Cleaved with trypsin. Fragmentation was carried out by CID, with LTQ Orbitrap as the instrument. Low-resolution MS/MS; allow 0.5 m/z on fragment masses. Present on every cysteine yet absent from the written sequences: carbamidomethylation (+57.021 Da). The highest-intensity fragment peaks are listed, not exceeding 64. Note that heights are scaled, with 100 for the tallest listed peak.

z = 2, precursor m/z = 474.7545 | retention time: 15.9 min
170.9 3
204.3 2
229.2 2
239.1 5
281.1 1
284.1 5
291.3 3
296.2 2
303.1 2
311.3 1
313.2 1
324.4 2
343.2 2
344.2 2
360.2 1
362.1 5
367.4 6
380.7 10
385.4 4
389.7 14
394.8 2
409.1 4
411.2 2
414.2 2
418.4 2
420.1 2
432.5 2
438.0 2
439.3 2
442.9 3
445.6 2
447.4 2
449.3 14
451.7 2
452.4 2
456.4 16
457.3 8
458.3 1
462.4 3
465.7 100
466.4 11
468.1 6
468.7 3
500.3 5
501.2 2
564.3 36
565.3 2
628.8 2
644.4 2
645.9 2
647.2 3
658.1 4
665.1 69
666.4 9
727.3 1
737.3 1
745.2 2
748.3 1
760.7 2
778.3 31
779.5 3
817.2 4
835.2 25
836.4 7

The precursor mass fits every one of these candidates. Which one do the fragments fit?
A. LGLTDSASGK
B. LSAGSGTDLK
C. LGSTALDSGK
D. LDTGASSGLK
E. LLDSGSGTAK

(A)
Totals of matched b and y ions: 16 for A, 3 for B, 9 for C, 4 for D and 3 for E.

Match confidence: firm, 99%
Assignments: 170.9 (b2+) | 284.1 (b3+) | 291.3 (y3+) | 362.1 (y4+) | 367.4 (b4-H2O+) | 380.7 (y8-H2O++) | 385.4 (b4+) | 389.7 (y8++) | 449.3 (y5+) | 465.7 (p-H2O++) | 500.3 (b5+) | 501.2 (b5+ iso1) | 564.3 (y6+) | 565.3 (y6+ iso1) | 647.2 (y7-H2O+) | 665.1 (y7+) | 745.2 (b8+) | 778.3 (y8+) | 779.5 (y8+ iso1) | 835.2 (y9+) | 836.4 (y9+ iso1)